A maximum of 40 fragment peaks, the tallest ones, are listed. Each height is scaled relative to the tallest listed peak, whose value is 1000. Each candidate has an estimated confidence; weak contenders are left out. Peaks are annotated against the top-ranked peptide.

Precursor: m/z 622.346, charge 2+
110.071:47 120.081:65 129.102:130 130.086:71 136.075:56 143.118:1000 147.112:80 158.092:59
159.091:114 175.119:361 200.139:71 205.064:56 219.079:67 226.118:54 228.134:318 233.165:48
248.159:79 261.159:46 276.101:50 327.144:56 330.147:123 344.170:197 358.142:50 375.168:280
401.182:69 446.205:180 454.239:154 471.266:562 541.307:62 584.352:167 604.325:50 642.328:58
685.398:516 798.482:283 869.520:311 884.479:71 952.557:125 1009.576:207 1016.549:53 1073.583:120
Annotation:
* 175.119 = y1+ +R
* 471.266 = y4+ +PQA
* 584.352 = y5+ +I
* 685.398 = y6+ +T
* 798.482 = y7+ +L
* 869.520 = y8+ +A
* 1016.549 = y9+ +M[Oxidation]
* 1073.583 = y10+ +G
* 228.134 = b2+ +[Carbamidomethyl]-LG
* 375.168 = b3+ +M[Oxidation]
* 446.205 = b4+ +A
* 158.092 = y1-NH3+
* 454.239 = y4-NH3+
* 952.557 = y9-CH4SO+
* 1009.576 = y10-CH4SO+
* 642.328 = b6-H2O+
* 143.118 = a1+
* 200.139 = a2+
* 205.064 = int. GM[Oxidation]
* 219.079 = int. M[Oxidation]A
* 226.118 = int. PQ
* 276.101 = int. GM[Oxidation]A
Interpretation: [Carbamidomethyl]-LGM[Oxidation]ALTIPQAR
Assignment confidence: 85%
Alternatives: other (15%)
PTMs: carbamidomethylation on the N-terminus and oxidation on M3; Elemental formula: C53H94N16O16S; Theoretical neutral mass: 1242.6754 Da; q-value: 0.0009

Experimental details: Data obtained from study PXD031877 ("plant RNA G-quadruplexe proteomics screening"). The sample under study is from Arabidopsis thaliana. Conditions of this sample: material: 7-day-old seedling lysate. Digestion enzyme: trypsin. Instrument used: Q Exactive HF-X.